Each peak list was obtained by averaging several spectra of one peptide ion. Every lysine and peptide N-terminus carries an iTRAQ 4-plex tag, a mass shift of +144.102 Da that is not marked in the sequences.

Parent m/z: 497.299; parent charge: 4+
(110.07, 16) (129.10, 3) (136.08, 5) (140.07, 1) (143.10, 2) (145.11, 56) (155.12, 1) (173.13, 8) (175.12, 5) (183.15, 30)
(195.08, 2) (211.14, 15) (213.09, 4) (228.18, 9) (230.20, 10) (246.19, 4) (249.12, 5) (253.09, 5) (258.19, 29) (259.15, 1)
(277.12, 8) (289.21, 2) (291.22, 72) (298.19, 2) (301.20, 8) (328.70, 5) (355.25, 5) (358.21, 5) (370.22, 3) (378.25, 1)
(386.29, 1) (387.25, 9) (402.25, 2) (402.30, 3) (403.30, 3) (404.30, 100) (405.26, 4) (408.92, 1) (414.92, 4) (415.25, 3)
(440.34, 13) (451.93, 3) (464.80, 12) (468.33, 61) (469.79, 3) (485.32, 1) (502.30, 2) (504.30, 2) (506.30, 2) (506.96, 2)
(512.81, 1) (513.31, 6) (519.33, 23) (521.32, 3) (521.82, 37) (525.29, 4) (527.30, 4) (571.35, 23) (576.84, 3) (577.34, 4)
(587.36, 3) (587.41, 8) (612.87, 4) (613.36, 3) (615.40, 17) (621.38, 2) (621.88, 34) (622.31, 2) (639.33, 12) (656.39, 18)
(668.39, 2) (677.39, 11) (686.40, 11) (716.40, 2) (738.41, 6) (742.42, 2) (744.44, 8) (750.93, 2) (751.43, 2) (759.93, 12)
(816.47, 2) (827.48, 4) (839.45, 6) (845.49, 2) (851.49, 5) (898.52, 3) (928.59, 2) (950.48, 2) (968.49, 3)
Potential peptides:
1. LPIFETVNKHDIK [99%]
Modifications: only the fixed ones
Molecular formula: C84[13C]9H152N21[15N]3O23
Calculated mass: 1985.1675 Da
Explained intensity: 84%
Bond coverage: 12 of 12
Order taken from the database: none
Annotated peaks:
y_1 +K	291.22
y_2 +I	404.30
y_3 +D	519.33
y_4 +H	656.39
y_4++	328.70
y_5 +K	928.59
y_5++	464.80
y_6++ +N	521.82
y_7++ +V	571.35
y_8++ +T	621.88
y_8+++	414.92
y_9++ +E	686.40
y_10++ +F	759.93
y_10+++	506.96
y_11++ +I	816.47
b_1 +L	258.19
b_2 +P	355.25
b_3 +I	468.33
b_4 +F	615.40
b_5 +E	744.44
b_6 +T	845.49
y_2-H2O	386.29
y_3-NH3	502.30
y_6-H2O++	512.81
y_6-NH3++	513.31
y_8-H2O++	612.87
y_8-NH3++	613.36
y_9-H2O++	677.39
y_10-H2O++	750.93
y_10-NH3++	751.43
b_6-H2O	827.48
a_1	230.20
a_3	440.34
a_4	587.41
int PI-CO	183.15
int PI	211.14
int FE-CO	249.12
int HD	253.09
int FE	277.12
int PIF	358.21
int NK	387.25
int KHD	525.29
int TVNK	587.36
int NKHD	639.33
imm H	110.07
intact tag	145.11
y_8+++ 13C	415.25

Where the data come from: Biological source: Plasmodium falciparum. Fragmentation mode: HCD.